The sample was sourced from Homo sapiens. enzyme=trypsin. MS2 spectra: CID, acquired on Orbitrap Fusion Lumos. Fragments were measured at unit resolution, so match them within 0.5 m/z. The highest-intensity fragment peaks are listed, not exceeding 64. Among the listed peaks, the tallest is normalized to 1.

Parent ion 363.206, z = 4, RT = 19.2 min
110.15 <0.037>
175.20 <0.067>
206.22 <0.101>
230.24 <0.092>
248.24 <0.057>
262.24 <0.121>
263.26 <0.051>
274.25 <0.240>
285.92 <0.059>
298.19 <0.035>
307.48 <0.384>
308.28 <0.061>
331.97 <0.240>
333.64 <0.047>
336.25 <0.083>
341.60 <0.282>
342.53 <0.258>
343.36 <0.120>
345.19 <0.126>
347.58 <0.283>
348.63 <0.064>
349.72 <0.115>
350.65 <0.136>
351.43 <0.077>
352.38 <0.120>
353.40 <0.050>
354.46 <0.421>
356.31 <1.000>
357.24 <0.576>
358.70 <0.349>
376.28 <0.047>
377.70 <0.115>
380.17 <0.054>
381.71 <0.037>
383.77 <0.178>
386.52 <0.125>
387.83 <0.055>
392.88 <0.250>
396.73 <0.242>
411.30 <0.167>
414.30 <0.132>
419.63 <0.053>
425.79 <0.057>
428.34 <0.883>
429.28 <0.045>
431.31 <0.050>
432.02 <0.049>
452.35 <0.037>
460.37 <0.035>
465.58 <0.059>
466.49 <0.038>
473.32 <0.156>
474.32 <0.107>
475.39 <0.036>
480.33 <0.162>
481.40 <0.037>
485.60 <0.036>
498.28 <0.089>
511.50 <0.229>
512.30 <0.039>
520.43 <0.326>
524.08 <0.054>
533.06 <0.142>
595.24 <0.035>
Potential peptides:
1. [TMT6plex]-RHFNAPSHVR (99%)
Calculated monoisotopic mass: 1448.7952 Da
Intensity explained: 32%
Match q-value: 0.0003
From protein: Ribosomal protein uL24-like (RPL26L1, Q9UNX3)
Residues: 17-26
Species: Homo sapiens
Residues the ladder does not order: F3-A5
Fragment assignments: 110.15 = imm(H), 175.20 = y1, 206.22 = y3^2+, 262.24 = b2^2+, 274.25 = y2, 298.19 = y5^2+, 358.70 = prec-H2O^4+, 386.52 = b1, 411.30 = y3, 428.34 = b5^2+, 480.33 = y4-H2O, 498.28 = y4, 511.50 = b7-H2O^2+, 520.43 = b7^2+, 533.06 = y9^2+, 595.24 = y5